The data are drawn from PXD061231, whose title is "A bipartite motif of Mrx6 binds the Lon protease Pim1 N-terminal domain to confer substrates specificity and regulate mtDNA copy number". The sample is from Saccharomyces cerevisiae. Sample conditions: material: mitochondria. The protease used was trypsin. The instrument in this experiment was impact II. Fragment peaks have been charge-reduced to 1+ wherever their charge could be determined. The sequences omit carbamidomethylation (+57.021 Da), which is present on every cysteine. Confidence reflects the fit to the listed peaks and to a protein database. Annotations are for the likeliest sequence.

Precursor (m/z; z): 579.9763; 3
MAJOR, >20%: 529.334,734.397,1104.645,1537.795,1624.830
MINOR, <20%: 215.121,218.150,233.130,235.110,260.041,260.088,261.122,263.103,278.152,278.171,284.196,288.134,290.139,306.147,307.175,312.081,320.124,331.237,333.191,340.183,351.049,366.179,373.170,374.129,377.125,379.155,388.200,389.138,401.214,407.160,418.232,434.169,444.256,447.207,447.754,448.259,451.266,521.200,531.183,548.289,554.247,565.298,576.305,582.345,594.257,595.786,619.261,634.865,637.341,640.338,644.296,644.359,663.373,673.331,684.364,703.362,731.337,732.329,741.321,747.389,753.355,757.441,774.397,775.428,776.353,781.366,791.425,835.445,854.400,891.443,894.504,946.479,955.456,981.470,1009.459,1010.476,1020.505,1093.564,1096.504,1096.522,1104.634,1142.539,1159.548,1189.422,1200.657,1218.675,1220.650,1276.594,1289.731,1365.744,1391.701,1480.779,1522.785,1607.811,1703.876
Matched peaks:
y15	1624.830
y14	1537.795
y5	529.334
y10	1104.645
y8	894.504
y12	1365.744
y15-NH3	1607.811
y13	1480.779
y7	757.441
y11	1218.675
y6	644.359
internal-SGD	260.088
y2	218.150
internal-GDF	320.124
y11-H2O	1200.657
y3	331.237
internal-HID	366.179
internal-DF	263.103
internal-GDFN	434.169
y8++	447.754
b4	373.170
b7	731.337
b9	981.470
Likeliest peptide: LSGDFNPLHIDPTLAK [firm, 99%]
Calculated mass: 1736.9097 Da; Precursor mass error: -1.5 ppm; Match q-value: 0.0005; Protein: Peroxisomal hydratase-dehydrogenase-epimerase (FOX2, Q02207); Residues: 800-815; Protein's organism: Saccharomyces cerevisiae; Neutral mass: 1736.907 Da; Order taken from the database: P12-T13, A15-K16